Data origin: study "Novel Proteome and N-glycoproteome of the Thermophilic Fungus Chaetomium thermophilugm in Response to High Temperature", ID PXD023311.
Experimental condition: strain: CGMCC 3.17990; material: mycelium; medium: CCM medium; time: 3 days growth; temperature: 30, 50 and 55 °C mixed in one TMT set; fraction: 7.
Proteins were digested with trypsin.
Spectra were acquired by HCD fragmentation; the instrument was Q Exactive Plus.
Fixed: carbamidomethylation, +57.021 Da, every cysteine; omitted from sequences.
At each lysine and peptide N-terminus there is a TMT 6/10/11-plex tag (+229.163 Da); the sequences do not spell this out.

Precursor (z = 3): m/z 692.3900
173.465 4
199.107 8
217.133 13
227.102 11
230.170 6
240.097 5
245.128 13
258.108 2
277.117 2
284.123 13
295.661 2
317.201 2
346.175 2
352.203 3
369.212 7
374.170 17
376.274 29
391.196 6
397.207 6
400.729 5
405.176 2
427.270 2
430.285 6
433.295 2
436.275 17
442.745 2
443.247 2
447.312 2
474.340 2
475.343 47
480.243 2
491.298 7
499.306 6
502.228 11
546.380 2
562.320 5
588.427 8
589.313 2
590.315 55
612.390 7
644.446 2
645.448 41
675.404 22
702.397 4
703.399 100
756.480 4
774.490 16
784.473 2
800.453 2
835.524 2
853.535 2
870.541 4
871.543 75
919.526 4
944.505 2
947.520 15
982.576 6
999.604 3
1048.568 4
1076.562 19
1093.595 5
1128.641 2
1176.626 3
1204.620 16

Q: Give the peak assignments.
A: [(376.274, "y1"), (475.343, "y2"), (588.427, "y3"), (645.448, "y4"), (774.490, "y5"), (871.543, "y6"), (436.275, "y6^2+"), (999.604, "y7"), (1128.641, "y8"), (317.201, "b1"), (430.285, "b2"), (590.315, "b3"), (703.399, "b4"), (800.453, "b5"), (947.520, "b6"), (1076.562, "b7"), (1204.620, "b8"), (756.480, "y5-18"), (853.535, "y6-18"), (427.270, "y6-18^2+"), (982.576, "y7-17"), (491.298, "y7-18^2+"), (562.320, "a3"), (675.404, "a4"), (919.526, "a6"), (1048.568, "a7"), (1176.626, "a8"), (199.107, "int PE-28"), (217.133, "int PF-28"), (227.102, "int PE"), (240.097, "int EQ-18"), (245.128, "int PF"), (258.108, "int EQ"), (277.117, "int FE"), (284.123, "int PEG"), (374.170, "int PFE"), (397.207, "int PEGI"), (405.176, "int FEQ"), (502.228, "int PFEQ"), (230.170, "tag ion")]

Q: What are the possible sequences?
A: SLCIPFEQPEGIVK
Posterior probability: 0.99

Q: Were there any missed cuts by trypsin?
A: Missed sites: 0.